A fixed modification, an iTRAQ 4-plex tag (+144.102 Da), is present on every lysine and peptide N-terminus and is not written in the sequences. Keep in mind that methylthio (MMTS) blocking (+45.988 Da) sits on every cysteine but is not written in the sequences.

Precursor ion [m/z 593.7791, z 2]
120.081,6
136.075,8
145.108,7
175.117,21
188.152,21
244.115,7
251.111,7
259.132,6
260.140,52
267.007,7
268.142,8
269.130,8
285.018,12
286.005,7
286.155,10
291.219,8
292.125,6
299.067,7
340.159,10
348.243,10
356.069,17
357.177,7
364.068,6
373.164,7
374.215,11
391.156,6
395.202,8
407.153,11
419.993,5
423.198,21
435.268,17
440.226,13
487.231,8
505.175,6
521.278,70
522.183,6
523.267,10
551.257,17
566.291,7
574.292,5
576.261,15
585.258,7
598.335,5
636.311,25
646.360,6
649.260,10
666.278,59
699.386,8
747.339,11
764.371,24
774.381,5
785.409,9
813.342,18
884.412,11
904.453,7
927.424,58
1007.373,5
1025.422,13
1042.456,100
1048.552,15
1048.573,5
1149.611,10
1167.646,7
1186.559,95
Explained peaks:
- immonium F, 120.081
- immonium Y, 136.075
- cleaved tag, 145.108
- y1, 175.117
- b1, 260.140
- y2-NH3, 286.155
- y3, 374.215
- a2, 395.202
- internal YQD, 407.153
- b2, 423.198
- y4, 521.278
- a3, 523.267
- b3, 551.257
- y5, 636.311
- b4-NH3, 649.260
- b4, 666.278
- y6-NH3, 747.339
- y6, 764.371
- b5, 813.342
- y7, 927.424
- precursor, 1186.559
Leading candidate: DYQDFAQR
Probability: 99%
Modifications: only the fixed ones; Chemical formula: C49[13C]3H75N14[15N]O17; Precursor error: -8.4 ppm; Explained intensity: 54%; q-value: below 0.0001; Precursor neutral mass: 1185.544 Da; Stretches of unproven order: A6-Q7

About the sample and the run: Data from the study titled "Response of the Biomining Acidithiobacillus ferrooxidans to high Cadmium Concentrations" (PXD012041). Derived from Acidithiobacillus ferrooxidans ATCC 53993. Sample conditions: strain: ATCC 53993; material: cells; itraq mix: control (114), adapted to 100 mM CdSO4 (115), 60 min shock in 75 mM CdSO4 (116). The digest was prepared with trypsin. Spectra were acquired on TripleTOF 5600.